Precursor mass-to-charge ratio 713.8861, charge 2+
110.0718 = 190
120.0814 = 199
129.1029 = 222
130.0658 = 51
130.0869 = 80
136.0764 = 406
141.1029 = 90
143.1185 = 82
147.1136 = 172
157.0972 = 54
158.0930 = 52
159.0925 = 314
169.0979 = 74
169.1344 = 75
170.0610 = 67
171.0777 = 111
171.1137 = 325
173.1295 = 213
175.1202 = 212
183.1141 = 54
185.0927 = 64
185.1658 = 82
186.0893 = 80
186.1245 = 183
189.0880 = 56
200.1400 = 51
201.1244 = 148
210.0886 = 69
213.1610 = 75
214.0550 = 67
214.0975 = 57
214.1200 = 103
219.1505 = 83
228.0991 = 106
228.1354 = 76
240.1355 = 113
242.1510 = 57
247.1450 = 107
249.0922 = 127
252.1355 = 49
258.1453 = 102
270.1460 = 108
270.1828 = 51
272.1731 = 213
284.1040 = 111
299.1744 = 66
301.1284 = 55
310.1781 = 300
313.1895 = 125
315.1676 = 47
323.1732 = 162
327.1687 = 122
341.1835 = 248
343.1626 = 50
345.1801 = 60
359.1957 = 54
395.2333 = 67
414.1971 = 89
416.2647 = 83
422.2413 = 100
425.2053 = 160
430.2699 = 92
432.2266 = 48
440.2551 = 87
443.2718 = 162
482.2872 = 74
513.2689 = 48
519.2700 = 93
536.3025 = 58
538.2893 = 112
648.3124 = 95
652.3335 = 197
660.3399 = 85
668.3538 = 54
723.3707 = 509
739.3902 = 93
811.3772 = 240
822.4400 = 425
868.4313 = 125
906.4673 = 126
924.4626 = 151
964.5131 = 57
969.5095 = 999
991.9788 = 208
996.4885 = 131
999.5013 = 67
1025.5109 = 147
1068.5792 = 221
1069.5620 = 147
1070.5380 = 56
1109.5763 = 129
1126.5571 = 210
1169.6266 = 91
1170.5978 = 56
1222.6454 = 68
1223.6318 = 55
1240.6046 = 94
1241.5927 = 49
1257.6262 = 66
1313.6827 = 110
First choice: LGSTVFVANLDYK (confidence 0.99)
PTMs: none; Calculated mass: 1425.7504 Da; Error: +5.1 ppm; Share of listed intensity explained: 42%; Cleavages seen: 12 of 12; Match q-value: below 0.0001; Residues the ladder does not order: none
Marked peaks: 120.0814 -> imm. F | 129.1029 -> y1-H2O | 130.0869 -> y1-NH3 | 136.0764 -> imm. Y | 143.1185 -> a2 | 147.1136 -> y1 | 171.1137 -> b2 | 240.1355 -> b3-H2O | 258.1453 -> b3 | 299.1744 -> int. ANL | 310.1781 -> y2 | 341.1835 -> b4-H2O | 343.1626 -> int. NLD | 345.1801 -> int. GSTV | 359.1957 -> b4 | 414.1971 -> int. ANLD | 425.2053 -> y3 | 432.2266 -> int. FVAN | 440.2551 -> b5-H2O | 538.2893 -> y4 | 652.3335 -> y5 | 723.3707 -> y6 | 822.4400 -> y7 | 969.5095 -> y8 | 1068.5792 -> y9 | 1169.6266 -> y10 | 1313.6827 -> y12

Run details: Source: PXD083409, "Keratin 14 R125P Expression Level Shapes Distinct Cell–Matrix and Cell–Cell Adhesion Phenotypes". Taxon: Homo sapiens. Sample conditions: material: integrin adhesion complexes from keratinocytes; time: 72 h culture; extract: DTBP-crosslinked integrin adhesion complex isolation, in-gel trypsin digestion. Digested with trypsin. The spectra were recorded on Q Exactive HF.